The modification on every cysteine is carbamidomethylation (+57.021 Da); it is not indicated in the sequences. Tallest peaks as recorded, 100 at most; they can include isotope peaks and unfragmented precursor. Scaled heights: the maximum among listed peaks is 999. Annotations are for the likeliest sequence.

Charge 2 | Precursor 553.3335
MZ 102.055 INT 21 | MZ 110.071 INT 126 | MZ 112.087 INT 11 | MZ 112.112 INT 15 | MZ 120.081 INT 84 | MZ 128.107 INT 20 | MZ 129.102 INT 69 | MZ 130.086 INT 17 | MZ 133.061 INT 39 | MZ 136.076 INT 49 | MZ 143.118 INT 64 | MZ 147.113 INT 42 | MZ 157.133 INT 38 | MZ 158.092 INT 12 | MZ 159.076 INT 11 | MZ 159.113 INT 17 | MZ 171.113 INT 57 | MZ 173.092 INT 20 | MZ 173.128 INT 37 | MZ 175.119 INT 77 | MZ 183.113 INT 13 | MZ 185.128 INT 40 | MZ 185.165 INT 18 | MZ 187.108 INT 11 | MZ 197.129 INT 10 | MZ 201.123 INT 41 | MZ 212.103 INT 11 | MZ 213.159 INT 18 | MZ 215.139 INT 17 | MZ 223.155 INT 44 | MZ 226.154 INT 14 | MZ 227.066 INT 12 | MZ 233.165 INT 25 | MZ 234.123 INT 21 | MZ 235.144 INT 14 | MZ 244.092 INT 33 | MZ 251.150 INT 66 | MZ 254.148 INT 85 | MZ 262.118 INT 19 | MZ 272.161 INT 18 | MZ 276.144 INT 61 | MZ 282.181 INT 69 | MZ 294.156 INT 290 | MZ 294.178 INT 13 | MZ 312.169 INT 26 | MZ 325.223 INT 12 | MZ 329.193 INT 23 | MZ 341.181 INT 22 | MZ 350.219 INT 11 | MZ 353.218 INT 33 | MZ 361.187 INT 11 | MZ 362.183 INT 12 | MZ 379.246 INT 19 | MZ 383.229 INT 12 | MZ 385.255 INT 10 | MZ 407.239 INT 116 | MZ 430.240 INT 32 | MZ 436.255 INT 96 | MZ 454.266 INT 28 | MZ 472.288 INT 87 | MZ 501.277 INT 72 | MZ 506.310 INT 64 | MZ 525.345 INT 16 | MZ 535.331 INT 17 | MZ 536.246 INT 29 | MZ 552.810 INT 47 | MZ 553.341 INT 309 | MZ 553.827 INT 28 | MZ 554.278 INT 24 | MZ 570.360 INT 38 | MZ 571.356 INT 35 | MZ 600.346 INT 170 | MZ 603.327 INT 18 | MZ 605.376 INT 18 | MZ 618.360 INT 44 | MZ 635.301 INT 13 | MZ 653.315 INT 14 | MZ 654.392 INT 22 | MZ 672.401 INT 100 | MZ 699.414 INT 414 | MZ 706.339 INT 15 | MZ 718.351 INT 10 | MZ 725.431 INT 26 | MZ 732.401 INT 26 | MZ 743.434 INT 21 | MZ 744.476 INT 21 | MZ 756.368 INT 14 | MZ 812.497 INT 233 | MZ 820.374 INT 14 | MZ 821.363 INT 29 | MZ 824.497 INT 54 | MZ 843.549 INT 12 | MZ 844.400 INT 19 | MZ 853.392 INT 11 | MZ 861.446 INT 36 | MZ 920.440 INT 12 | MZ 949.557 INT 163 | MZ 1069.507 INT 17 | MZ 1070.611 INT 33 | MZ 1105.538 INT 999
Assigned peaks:
175.119 → y1
329.193 → y3
430.240 → y4
501.277 → y5
600.346 → y6
699.414 → y7
812.497 → y8
949.557 → y9
294.156 → b3
407.239 → b4
506.310 → b5
605.376 → b6
158.092 → y1-NH3
312.169 → y3-NH3
276.144 → b3-H2O
129.102 → a2
379.246 → a4
254.148 → internal-VAT-H2O
272.161 → internal-VAT
350.219 → internal-VHI
110.071 → H immonium
112.087 → R-NH3 immonium
Best candidate: GVHIVVATPGR
Est. probability: 90%
Also possible: -
Elemental formula: C49H84N16O13
Calculated mass: 1104.6404 Da
Precursor error: +10.9 ppm
Cleavages seen: 8 of 10
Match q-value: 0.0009
Observed mass: 1104.652 Da
Termini: one end was not made by the enzyme
Order not fixed by the main ion series: G1-V2, P9-G10

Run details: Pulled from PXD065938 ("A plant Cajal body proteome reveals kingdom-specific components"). The specimen is from Nicotiana benthamiana. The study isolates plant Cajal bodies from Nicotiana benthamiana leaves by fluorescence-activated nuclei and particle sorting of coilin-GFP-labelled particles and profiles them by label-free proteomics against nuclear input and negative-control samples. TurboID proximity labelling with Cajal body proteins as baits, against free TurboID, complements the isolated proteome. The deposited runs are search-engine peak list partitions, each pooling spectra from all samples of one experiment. Experimental condition: material: leaf nuclear fractions and isolated Cajal bodies; extract: fluorescence-activated sorted nuclei and particles, crosslink reversed; method: label-free, Orbitrap Exploris 480, top20 HCD; pooled peak list. The proteins were cleaved with trypsin. These are deconvoluted peaks, so an ion of higher charge, the precursor included, can appear at its 1+ m/z.